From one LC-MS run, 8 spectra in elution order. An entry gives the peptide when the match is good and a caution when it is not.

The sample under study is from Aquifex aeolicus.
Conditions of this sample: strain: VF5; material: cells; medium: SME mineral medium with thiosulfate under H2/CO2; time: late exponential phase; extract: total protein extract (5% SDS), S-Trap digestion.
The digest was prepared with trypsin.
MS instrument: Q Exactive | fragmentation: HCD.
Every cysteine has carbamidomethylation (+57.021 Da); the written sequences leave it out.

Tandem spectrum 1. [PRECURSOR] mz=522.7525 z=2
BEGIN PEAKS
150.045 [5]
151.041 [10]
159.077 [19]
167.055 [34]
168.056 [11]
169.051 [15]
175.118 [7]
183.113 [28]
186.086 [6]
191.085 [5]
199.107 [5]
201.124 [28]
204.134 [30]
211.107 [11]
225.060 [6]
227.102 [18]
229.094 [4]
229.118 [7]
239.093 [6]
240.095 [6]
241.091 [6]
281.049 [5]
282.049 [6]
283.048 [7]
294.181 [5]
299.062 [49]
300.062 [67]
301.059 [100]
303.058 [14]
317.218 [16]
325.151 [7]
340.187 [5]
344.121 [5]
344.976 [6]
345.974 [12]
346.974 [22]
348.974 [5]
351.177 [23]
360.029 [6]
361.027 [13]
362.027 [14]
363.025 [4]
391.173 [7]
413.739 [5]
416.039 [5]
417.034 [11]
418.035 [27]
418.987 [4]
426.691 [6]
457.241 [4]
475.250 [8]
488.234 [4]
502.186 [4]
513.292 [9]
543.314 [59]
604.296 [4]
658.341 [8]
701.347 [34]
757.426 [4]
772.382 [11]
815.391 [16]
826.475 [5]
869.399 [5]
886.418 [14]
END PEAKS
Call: unassigned
Measured neutral mass: 1043.490 Da

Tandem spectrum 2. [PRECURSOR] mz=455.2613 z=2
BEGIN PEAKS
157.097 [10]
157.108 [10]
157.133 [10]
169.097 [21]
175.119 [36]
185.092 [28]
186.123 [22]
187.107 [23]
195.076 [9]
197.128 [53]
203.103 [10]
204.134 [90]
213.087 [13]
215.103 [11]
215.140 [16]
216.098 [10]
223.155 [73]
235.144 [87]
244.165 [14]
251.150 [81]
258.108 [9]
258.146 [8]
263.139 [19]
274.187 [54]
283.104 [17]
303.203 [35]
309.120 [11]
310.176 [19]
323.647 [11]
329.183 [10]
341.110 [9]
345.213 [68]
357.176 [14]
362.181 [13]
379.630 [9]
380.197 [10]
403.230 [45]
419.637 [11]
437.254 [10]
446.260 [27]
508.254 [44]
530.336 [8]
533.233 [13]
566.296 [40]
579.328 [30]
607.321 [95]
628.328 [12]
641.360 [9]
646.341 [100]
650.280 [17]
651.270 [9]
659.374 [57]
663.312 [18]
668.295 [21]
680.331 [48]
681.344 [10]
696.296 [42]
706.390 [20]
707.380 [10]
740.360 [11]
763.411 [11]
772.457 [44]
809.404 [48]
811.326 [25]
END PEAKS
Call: no reliable match
Measured neutral mass: 908.508 Da

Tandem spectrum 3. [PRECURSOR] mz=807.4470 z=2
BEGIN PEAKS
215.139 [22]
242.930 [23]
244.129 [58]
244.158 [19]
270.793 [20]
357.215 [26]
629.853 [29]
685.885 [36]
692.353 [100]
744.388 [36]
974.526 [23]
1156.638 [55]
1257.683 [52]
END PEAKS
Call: SGVITGGAVKPSGELNK
Reliability: highly likely
Explained intensity: 57%
Species: Aquifex aeolicus
Measured neutral mass: 1612.879 Da
Residues whose order the peaks leave open: S1-V3, G6-K10, P11-K17
Peak assignments: 215.139 [IT internal]; 244.129 [b3]; 357.215 [b4]; 685.885 [y14^2]; 744.388 [y7]; 1156.638 [y12]; 1257.683 [y13]

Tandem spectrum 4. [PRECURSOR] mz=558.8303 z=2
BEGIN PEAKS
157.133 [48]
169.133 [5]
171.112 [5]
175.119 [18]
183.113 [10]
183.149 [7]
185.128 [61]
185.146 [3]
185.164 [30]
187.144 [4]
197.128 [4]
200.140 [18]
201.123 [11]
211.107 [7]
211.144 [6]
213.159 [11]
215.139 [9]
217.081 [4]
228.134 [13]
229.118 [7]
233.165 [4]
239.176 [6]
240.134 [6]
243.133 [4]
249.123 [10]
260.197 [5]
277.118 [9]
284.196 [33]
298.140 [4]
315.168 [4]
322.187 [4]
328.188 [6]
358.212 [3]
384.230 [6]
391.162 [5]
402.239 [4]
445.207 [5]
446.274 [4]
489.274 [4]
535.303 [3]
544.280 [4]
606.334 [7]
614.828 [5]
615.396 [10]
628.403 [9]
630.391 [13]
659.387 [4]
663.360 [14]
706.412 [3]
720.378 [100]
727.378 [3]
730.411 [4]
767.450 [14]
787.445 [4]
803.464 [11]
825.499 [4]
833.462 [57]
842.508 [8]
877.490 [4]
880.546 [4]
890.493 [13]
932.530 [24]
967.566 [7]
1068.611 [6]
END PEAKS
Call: not identified
Measured neutral mass: 1115.646 Da

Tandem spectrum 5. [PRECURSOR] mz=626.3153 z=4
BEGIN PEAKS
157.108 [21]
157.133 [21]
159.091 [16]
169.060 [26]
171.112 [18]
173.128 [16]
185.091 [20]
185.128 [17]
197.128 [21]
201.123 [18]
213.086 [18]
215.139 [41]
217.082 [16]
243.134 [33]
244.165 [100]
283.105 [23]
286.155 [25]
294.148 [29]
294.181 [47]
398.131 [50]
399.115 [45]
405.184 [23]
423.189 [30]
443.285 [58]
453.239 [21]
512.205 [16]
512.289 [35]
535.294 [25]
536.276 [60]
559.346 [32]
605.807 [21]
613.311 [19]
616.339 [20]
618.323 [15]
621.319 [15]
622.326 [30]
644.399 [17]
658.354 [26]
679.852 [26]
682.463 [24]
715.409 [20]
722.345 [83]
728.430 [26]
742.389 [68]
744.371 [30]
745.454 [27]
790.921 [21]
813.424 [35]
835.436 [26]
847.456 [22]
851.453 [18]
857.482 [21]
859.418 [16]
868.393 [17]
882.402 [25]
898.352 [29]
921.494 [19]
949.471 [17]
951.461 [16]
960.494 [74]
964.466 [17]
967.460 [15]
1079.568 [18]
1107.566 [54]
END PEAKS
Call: no peptide assigned
Measured neutral mass: 2501.232 Da

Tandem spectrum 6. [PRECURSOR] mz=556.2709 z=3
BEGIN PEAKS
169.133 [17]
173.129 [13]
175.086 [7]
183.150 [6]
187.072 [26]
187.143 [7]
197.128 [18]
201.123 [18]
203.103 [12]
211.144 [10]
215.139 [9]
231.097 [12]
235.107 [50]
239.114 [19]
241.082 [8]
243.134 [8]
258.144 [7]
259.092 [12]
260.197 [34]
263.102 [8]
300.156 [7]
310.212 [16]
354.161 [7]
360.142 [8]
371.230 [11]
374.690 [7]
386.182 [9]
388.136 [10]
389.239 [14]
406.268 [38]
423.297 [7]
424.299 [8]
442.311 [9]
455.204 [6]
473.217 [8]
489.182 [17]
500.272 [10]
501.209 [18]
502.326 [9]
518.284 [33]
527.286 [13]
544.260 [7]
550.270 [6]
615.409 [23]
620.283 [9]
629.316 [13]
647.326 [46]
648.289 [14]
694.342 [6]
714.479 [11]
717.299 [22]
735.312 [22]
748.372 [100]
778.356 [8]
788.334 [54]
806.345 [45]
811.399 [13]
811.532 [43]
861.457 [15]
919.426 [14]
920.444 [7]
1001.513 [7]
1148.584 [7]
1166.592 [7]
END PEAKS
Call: unidentified
Measured neutral mass: 1665.791 Da

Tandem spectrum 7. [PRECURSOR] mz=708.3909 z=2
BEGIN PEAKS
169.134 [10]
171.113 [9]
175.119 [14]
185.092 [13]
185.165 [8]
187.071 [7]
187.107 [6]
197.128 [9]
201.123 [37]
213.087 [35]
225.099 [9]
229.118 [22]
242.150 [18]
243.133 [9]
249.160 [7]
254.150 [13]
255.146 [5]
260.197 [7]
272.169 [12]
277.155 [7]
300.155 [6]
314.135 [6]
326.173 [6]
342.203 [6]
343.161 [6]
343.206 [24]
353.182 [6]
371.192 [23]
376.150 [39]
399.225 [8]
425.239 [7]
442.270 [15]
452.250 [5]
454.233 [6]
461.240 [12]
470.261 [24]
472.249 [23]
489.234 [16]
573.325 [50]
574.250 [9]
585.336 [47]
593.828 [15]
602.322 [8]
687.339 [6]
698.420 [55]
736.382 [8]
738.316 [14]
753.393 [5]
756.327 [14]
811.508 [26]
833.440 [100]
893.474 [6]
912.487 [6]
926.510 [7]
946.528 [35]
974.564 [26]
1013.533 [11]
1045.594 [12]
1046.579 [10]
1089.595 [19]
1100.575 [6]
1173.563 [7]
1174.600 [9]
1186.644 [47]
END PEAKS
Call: AGLEVIPYPTDLK
Reliability: almost certain
Explained intensity: 31%
Species: Aquifex aeolicus
Measured neutral mass: 1414.767 Da
Residues whose order the peaks leave open: A1-L3, P9-D11, L12-K13
Peak assignments: 242.150 [b3]; 260.197 [y2]; 300.155 [GLE internal]; 314.135 [PTD internal]; 342.203 [LEV internal]; 353.182 [b4-H2O]; 371.192 [b4]; 399.225 [GLEV internal]; 452.250 [b5-H2O]; 470.261 [b5]; 573.325 [y5]; 574.250 [PYPTD internal]; 687.339 [PYPTDL internal]; 736.382 [y6]; 833.440 [y7]; 946.528 [y8]; 1045.594 [y9]

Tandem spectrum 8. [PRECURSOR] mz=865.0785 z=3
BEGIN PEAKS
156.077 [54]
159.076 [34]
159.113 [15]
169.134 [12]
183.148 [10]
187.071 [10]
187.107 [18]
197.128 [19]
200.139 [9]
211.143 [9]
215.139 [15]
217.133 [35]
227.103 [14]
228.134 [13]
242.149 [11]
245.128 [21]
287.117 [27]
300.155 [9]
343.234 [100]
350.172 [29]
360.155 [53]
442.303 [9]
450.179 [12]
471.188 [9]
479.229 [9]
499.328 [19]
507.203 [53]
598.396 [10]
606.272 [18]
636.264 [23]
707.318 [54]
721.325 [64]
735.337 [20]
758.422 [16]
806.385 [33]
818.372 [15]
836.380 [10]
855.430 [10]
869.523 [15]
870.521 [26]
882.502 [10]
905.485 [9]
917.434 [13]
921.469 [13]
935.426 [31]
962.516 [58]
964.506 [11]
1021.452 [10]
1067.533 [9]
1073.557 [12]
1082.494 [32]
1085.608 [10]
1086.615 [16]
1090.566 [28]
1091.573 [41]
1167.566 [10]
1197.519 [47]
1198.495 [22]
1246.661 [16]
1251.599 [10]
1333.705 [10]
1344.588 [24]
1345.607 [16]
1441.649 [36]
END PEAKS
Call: no peptide assigned
Measured neutral mass: 2592.214 Da